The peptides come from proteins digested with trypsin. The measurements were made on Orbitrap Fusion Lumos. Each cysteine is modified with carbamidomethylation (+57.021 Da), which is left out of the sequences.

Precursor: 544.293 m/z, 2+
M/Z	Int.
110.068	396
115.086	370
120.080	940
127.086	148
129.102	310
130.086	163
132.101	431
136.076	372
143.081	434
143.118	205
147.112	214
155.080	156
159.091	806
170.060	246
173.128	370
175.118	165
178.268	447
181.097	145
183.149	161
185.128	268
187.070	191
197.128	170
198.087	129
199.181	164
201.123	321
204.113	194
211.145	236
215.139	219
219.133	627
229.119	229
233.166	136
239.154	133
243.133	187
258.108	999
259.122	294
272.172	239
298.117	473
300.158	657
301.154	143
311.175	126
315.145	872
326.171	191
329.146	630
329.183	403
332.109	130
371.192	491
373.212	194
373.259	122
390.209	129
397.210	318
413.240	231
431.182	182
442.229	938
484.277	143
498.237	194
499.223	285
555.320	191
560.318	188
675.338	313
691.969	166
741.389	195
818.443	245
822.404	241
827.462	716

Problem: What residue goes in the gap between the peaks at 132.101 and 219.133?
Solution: The separation is 87.032, consistent with serine (S) at residue mass 87.032.

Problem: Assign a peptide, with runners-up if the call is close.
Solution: AADALIWQSL (confidence 99%)

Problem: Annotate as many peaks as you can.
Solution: 115.086 a2 | 132.101 y1 | 143.081 b2 | 159.091 imm W | 201.123 y2-H2O | 219.133 y2 | 258.108 b3 | 300.158 internal-DAL | 329.146 b4 | 329.183 y3-H2O | 371.192 internal-ADAL | 413.240 internal-DALI | 442.229 b5 | 741.389 b7

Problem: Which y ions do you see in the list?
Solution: y1 and y2.

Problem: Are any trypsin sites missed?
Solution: No.

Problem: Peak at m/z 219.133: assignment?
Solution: It is y2 at m/z 219.133: the last 2 residues (SL), charge 1+.